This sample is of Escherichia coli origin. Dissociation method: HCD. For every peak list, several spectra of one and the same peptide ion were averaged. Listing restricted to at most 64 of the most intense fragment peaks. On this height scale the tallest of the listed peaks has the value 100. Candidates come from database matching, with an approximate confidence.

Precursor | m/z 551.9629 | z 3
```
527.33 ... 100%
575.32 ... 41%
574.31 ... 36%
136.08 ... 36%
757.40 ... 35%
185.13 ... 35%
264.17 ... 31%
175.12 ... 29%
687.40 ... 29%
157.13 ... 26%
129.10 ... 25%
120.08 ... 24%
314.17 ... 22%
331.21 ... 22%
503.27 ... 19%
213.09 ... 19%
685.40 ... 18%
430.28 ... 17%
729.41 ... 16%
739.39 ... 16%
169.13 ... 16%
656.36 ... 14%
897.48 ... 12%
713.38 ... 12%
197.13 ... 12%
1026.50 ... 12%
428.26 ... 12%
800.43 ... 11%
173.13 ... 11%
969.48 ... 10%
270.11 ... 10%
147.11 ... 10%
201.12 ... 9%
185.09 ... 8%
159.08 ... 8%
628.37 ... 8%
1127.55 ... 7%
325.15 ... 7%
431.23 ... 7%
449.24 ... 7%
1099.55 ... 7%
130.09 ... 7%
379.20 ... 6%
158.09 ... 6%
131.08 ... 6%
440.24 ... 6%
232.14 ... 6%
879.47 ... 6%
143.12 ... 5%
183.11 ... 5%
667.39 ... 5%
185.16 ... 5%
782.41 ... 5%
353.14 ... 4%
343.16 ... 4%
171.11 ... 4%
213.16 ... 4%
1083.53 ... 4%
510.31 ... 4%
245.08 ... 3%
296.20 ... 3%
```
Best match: TGLRPMTPDGTPVVGR
Reliability: 0.99
Modifications: none | Share of listed intensity explained: 57% | Protein match: D-amino acid dehydrogenase (dadA, P0A6J5) | Protein positions: 352-367
Peak assignments:
```
527.33 ... 100% "y(5)"
575.32 ... 41% "unknown"
574.31 ... 36% "unknown"
136.08 ... 36% "unknown"
757.40 ... 35% "b(7)"
185.13 ... 35% "unknown"
264.17 ... 31% "y(5)++"
175.12 ... 29% "y(1)"
687.40 ... 29% "unknown"
157.13 ... 26% "unknown"
129.10 ... 25% "unknown"
120.08 ... 24% "unknown"
314.17 ... 22% "unknown"
331.21 ... 22% "y(3)"
503.27 ... 19% "unknown"
213.09 ... 19% "PD internal"
685.40 ... 18% "y(7)"
430.28 ... 17% "y(4)"
729.41 ... 16% "a(7)"
739.39 ... 16% "b(7)-H2O"
169.13 ... 16% "PV-CO internal"
656.36 ... 14% "b(6)"
897.48 ... 12% "y(9)"
713.38 ... 12% "unknown"
197.13 ... 12% "PV internal"
1026.50 ... 12% "b(10)"
428.26 ... 12% "b(4)"
800.43 ... 11% "y(8)"
173.13 ... 11% "unknown"
969.48 ... 10% "b(9)"
270.11 ... 10% "PDG internal"
147.11 ... 10% "unknown"
201.12 ... 9% "unknown"
185.09 ... 8% "PD-CO internal"
159.08 ... 8% "b(2)"
628.37 ... 8% "a(6)"
1127.55 ... 7% "b(11)"
325.15 ... 7% "unknown"
431.23 ... 7% "unknown"
449.24 ... 7% "y(9)++"
1099.55 ... 7% "a(11)"
130.09 ... 7% "unknown"
379.20 ... 6% "b(7)++"
158.09 ... 6% "y(1)-NH3"
131.08 ... 6% "a(2)"
440.24 ... 6% "y(9)-H2O++"
232.14 ... 6% "y(2)"
879.47 ... 6% "y(9)-H2O"
143.12 ... 5% "GL-CO internal"
183.11 ... 5% "unknown"
667.39 ... 5% "y(7)-H2O"
185.16 ... 5% "unknown"
782.41 ... 5% "y(8)-H2O"
353.14 ... 4% "unknown"
343.16 ... 4% "unknown"
171.11 ... 4% "GL internal"
213.16 ... 4% "unknown"
1083.53 ... 4% "unknown"
510.31 ... 4% "y(5)-NH3"
245.08 ... 3% "unknown"
296.20 ... 3% "PVV internal"
```